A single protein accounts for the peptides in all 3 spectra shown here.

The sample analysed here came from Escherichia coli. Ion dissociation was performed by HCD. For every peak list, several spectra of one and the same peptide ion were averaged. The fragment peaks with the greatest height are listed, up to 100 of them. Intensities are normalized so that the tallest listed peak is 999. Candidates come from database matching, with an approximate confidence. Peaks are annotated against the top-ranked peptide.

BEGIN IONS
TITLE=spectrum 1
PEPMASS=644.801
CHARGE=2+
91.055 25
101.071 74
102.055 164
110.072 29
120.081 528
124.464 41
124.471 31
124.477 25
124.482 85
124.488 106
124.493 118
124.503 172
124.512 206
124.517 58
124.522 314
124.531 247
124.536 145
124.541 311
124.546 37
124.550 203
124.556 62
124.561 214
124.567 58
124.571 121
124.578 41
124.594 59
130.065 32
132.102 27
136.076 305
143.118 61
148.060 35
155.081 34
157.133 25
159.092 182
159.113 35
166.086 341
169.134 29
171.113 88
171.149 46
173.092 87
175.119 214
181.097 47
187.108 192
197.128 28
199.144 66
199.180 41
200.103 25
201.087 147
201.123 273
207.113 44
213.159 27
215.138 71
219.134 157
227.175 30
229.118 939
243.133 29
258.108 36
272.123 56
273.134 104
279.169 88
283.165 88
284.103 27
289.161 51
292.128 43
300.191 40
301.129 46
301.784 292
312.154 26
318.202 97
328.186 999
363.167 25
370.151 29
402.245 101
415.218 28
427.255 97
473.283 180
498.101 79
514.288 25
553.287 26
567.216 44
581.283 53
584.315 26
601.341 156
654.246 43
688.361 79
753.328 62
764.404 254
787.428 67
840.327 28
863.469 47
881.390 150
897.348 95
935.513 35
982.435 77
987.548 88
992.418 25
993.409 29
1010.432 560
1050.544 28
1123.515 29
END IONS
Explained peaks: 166.086 [y1]; 279.169 [y2]; 171.113 [b2]; 581.283 [b5]; 753.328 [b7]; 881.390 [b8]; 1010.432 [b9]; 1123.515 [b10]; 992.418 [b9-18]; 993.409 [b9-17]; 143.118 [a2]; 553.287 [a5]; 982.435 [a9]; 101.071 [imm Q]; 102.055 [imm E]; 110.072 [imm H]; 120.081 [imm F]; 159.092 [imm W]
Candidates, best first:
1) LGWSHGDQEIF - very strong

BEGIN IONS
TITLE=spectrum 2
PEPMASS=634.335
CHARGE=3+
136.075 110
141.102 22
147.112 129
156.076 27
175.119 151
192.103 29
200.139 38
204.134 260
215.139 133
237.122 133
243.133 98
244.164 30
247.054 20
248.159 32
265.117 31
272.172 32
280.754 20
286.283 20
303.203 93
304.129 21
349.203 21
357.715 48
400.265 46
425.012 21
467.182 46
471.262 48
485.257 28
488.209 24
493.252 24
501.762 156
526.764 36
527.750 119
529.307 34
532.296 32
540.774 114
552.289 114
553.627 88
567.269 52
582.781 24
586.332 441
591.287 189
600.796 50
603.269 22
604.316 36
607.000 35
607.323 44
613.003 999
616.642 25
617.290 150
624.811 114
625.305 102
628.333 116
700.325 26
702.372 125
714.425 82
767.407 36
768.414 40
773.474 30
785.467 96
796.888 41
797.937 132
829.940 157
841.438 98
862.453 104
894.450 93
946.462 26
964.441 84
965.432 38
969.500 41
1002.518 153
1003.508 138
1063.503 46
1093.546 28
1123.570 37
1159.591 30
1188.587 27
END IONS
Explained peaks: 175.119 [y1]; 272.172 [y2]; 400.265 [y3]; 529.307 [y4]; 586.332 [y5]; 714.425 [y6]; 357.715 [y6^2]; 785.467 [y7]; 829.940 [y14^2]; 553.627 [y14^3]; 894.450 [y15^2]; 243.133 [b2]; 841.438 [b7]; 969.500 [b8]; 485.257 [b8^2]; 349.203 [y6-17^2]; 797.937 [y14-64^2]; 862.453 [y15-64^2]; 1123.570 [b10-64]; 215.139 [a2]; 613.003 [precursor-64^3]; 628.333 [precursor-18^3]
Candidates, best first:
1) LEALREEQM[+15.9949]AKGEKPR - very strong

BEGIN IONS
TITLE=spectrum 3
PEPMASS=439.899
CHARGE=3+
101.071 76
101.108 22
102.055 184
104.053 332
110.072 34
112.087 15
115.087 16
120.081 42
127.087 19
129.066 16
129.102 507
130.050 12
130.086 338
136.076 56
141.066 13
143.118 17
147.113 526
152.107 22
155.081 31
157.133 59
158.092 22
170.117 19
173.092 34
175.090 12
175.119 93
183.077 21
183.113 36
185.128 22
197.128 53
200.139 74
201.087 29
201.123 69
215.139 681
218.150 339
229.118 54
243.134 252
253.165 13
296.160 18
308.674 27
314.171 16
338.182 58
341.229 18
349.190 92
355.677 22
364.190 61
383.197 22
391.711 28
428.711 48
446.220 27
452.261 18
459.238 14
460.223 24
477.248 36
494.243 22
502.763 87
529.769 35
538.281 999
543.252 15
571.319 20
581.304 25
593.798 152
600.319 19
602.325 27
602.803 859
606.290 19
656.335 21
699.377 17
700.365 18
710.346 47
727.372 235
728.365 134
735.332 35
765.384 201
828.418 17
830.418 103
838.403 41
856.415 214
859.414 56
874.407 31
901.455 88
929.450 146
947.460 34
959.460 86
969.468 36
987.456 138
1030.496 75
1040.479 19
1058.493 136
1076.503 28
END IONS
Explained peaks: 147.113 [y1]; 218.150 [y2]; 349.190 [y3]; 477.248 [y4]; 606.290 [y5]; 735.332 [y6]; 446.220 [y7^2]; 502.763 [y8^2]; 538.281 [y9^2]; 602.803 [y10^2]; 243.134 [b2]; 314.171 [b3]; 129.102 [y1-18]; 130.086 [y1-17]; 200.139 [y2-18]; 201.123 [y2-17]; 459.238 [y4-18]; 460.223 [y4-17]; 874.407 [y7-17]; 529.769 [y9-17^2]; 593.798 [y10-18^2]; 296.160 [b3-18]; 215.139 [a2]; 157.133 [int. AL-28]; 173.092 [int. EA-28]; 183.077 [int. EA-18]; 185.128 [int. AL]; 201.087 [int. EA]; 341.229 [int. ALR]; 543.252 [int. REEQ]; 101.071 [imm Q]; 101.108 [imm K]; 102.055 [imm E]; 104.053 [imm M]; 112.087 [imm R-17]
Candidates, best first:
1) LEALREEQMAK - very strong

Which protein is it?
Glutamate--tRNA ligase (gltX, P04805).

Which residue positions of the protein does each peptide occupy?
LEALREEQMAK (105-115), LEALREEQMAKGEKPR (105-120), LGWSHGDQEIF (267-277).

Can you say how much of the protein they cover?
27 of 471 residues; coverage 6%.